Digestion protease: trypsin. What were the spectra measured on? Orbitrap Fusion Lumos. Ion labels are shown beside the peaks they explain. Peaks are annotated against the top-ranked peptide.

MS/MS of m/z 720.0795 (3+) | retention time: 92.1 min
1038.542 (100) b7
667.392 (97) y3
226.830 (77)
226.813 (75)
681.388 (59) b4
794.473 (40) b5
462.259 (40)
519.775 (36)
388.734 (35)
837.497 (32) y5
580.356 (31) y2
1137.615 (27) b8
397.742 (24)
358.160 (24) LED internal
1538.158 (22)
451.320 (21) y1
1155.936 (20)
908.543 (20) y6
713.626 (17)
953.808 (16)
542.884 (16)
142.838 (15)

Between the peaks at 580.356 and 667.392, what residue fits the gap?
With a residue mass of 87.032, serine (S) matches the gap of 87.036.

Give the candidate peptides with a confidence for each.
1. (tmtpro)-GAFTLEDVIAGISEK(tmtpro), near certain